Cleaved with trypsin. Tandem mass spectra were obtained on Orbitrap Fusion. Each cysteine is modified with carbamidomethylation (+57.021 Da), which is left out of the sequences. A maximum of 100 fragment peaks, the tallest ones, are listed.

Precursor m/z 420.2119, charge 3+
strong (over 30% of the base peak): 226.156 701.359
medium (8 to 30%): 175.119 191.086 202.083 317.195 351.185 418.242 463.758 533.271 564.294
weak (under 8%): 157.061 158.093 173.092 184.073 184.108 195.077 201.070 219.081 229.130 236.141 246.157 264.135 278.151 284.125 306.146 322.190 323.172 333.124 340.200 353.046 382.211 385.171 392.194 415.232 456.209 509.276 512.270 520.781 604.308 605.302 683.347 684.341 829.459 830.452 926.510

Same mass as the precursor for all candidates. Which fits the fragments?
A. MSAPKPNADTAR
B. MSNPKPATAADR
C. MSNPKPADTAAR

C - MSNPKPADTAAR. b and y ions matched to peaks: 6 for A, 13 for B and 16 for C.

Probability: 99%
Peak labels:
ion	m/z
y_1	175.119
y_2	246.157
y_3	317.195
y_4	418.242
y_5	533.271
y_6	604.308
y_7	701.359
y_7(2+)	351.185
y_8	829.459
y_8(2+)	415.232
y_9	926.510
y_9(2+)	463.758
y_10(2+)	520.781
y_11(2+)	564.294
b_2	219.081
b_3	333.124
y_1-17	158.093
y_2-17	229.130
y_7-18	683.347
y_7-17	684.341
y_10-17(2+)	512.270
b_2-18	201.070
a_2	191.086
int(TA)	173.092
int(SN-18)	184.073
int(SN)	202.083
int(PK)	226.156
int(PAD)	284.125
int(NPK)	340.200
int(PADT)	385.171
int(PADTA)	456.209
int(PKPAD)	509.276